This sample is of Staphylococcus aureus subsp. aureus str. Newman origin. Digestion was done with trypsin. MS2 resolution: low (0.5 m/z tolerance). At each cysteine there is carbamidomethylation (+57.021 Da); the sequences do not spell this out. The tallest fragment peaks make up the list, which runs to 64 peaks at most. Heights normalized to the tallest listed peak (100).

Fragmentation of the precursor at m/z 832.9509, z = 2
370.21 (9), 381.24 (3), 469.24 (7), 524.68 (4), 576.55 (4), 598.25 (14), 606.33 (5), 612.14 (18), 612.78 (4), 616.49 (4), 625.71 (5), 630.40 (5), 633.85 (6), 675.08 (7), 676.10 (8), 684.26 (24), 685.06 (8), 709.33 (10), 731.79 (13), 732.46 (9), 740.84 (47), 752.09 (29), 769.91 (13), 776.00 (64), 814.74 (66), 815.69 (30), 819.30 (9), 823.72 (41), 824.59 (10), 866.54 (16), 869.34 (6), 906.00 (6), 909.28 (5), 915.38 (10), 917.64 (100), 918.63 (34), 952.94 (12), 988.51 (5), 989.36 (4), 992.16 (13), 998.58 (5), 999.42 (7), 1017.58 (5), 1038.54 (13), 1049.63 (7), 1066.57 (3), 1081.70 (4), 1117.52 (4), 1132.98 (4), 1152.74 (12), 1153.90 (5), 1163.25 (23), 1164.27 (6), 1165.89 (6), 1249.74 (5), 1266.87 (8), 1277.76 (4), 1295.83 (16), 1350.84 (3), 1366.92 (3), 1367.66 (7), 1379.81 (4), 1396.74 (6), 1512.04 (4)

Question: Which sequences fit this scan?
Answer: {"AILTNNGDK[Label:13C(6)15N(2)]NFVTNK[Label:13C(6)15N(2)]": 0.99}

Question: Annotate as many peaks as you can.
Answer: y3 = 370.21, b4-H2O = 381.24, y4 = 469.24, y5-H2O = 598.25, y5 = 616.49, y11(2+) = 633.85, b7 = 684.26, b7 isotope = 685.06, y13(2+) = 740.84, precursor-H2O(2+) = 823.72, y7 = 866.54, b9-H2O = 917.64, b9-H2O isotope = 918.63, y9 = 1038.54, b10 = 1049.63, y10 = 1152.74, y10 isotope = 1153.90, y11-NH3 = 1249.74, b12-H2O = 1277.76, b12 = 1295.83, y12-NH3 = 1350.84, y12 = 1367.66, b13-NH3 = 1379.81, b13 = 1396.74